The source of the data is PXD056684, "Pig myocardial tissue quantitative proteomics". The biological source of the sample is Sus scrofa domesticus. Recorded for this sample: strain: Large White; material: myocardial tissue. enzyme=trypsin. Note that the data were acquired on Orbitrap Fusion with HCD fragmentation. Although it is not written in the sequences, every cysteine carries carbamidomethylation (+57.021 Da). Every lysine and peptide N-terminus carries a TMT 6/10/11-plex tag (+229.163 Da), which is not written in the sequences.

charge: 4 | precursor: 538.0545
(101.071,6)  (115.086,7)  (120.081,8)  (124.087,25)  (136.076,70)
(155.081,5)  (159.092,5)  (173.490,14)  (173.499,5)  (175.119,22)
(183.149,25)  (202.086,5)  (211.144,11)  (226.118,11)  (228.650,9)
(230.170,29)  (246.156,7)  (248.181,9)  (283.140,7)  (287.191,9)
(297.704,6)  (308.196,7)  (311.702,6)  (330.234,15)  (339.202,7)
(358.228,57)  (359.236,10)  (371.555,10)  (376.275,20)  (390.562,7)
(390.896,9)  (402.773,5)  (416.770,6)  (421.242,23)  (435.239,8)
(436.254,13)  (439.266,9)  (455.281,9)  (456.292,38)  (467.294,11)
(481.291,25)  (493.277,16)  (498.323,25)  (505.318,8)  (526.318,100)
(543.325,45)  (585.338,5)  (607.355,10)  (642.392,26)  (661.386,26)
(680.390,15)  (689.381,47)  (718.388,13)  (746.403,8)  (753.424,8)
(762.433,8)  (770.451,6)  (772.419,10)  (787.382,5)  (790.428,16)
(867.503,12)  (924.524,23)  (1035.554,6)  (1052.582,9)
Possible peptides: {"GAPAYTPPLQGPQVSPLAR": "near certain, 99%"}
Molecular formula: C95[13C]4H158N25[15N]O27
Error: -0.2 ppm
Bonds covered: 16 of 18
Residues whose order the peaks leave open: P7-L9
Annotated peaks:
175.119,y1
246.156,y2
359.236,y3
456.292,y4
228.650,y4^2
543.325,y5
642.392,y6
770.451,y7
867.503,y8
924.524,y9
1052.582,y10
680.390,y13^2
287.191,b1
358.228,b2
455.281,b3
526.318,b4
689.381,b5
790.428,b6
439.266,y4-NH3
753.424,y7-NH3
1035.554,y10-NH3
772.419,b6-H2O
330.234,a2
498.323,a4
661.386,a5
762.433,a6
155.081,internal GP
183.149,internal PL-CO
211.144,internal PL
226.118,internal PQ
283.140,internal QGP
308.196,internal PPL
339.202,internal PLQ
436.254,internal PPLQ
493.277,internal PPLQG
101.071,immonium Q
136.076,immonium Y
230.170,cleaved tag